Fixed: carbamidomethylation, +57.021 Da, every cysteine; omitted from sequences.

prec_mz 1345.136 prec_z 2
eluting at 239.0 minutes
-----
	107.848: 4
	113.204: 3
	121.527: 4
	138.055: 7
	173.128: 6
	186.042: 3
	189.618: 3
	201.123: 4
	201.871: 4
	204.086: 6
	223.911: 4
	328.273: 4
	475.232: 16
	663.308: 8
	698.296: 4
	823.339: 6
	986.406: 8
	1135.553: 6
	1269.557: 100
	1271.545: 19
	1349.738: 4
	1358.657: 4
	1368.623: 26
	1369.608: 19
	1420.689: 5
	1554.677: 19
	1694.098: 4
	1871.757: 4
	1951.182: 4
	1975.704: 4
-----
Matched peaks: y4 (475.232), y6 (663.308), y7 (823.339), y8 (986.406), y11 (1269.557), y12 (1368.623), y13 (1554.677), b2 (201.123), b11 (1135.553), b13 (1420.689), a2 (173.128)
First choice: TVIFDTGSSNLWVPSVYCTSPACK
Est. probability: 90%
Chemical formula: C119H181N29O38S2
Monoisotopic mass: 2688.2564 Da
Share of listed intensity explained: 66%
Bond coverage: 8 of 23
Order taken from the database: T1-V2, I3-L11, P14-V16, T19-S20, P21-K24

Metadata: Organism(s): Homo sapiens. Sample conditions: fraction: 07. Spectra were acquired by HCD fragmentation.